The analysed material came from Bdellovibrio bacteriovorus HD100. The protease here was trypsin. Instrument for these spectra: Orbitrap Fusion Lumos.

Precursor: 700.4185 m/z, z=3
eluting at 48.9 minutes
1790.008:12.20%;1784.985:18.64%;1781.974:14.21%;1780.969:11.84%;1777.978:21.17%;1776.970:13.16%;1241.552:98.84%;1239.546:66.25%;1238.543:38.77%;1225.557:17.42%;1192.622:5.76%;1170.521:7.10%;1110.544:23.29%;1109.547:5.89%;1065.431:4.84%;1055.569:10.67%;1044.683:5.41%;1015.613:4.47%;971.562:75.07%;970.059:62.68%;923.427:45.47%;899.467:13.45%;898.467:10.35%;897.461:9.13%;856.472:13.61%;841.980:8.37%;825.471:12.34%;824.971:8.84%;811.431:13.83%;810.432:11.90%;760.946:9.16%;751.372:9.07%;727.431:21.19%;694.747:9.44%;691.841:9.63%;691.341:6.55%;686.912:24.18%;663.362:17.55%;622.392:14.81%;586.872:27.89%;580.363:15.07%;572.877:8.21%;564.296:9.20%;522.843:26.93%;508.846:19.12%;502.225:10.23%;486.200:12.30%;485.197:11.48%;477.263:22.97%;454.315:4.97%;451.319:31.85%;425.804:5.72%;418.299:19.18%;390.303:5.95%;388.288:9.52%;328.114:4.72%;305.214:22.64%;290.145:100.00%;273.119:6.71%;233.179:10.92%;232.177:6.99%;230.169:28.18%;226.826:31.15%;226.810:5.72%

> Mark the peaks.
451.319 = y1; 586.872 = b5++; 522.843 = b4++; 686.912 = b7++; 305.214 = cleaved tag; 727.431 = y3; 418.299 = b1; 580.363 = y2; 622.392 = b6++; 856.472 = y4; 825.471 = b9++ iso1; 1055.569 = y6; 694.747 = p-NH3+++; 824.971 = b9++; 390.303 = a1; 1192.622 = y7; 425.804 = b2++; 1044.683 = b4; 454.315 = b3++

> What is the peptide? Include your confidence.
- [TMTpro]-LK[TMTpro]GHQAEFEK[TMTpro] | firm, 99%
Probable second peptide in the scan: [TMTpro]-GDSVFSPDDR/2 at m/z 699.84, with 290.145 = y2; 477.263 = b2; 502.225 = y4; 564.296 = b3; 663.362 = b4; 810.432 = b5; 897.461 = b6; 1109.547 = b8